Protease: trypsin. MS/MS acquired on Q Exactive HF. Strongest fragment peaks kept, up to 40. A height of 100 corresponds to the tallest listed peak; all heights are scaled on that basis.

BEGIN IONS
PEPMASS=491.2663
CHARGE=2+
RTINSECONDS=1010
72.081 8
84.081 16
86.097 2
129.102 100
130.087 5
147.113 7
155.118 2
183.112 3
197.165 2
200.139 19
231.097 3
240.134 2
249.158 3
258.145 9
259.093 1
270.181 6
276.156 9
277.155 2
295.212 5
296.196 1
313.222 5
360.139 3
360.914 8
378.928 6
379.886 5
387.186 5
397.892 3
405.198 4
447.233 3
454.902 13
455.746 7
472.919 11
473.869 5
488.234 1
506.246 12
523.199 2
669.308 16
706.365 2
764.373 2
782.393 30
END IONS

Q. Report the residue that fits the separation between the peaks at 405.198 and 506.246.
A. They sit 101.048 apart, and that matches threonine (T) (residue mass 101.048).

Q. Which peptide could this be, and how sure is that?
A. AKLYTEEK, secure, 99%

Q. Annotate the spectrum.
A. [(84.08, "imm K-NH3"), (86.10, "imm L/I"), (129.10, "y1-H2O"), (130.09, "y1-NH3"), (147.11, "y1"), (183.11, "b2-NH3"), (200.14, "b2"), (231.10, "int(TE)"), (249.16, "int(LY-CO)"), (258.15, "y2-H2O"), (259.09, "int(EE)"), (276.16, "y2"), (277.16, "int(LY)"), (295.21, "b3-H2O"), (296.20, "b3-NH3"), (313.22, "b3"), (360.14, "int(TEE)"), (387.19, "y3-H2O"), (405.20, "y3"), (447.23, "y7-NH3^2"), (455.75, "y7^2"), (488.23, "y4-H2O"), (506.25, "y4"), (669.31, "y5"), (782.39, "y6")]

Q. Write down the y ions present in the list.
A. y1, y2, y3, y4, y5, y6 and y7.

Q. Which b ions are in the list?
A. b2 and b3.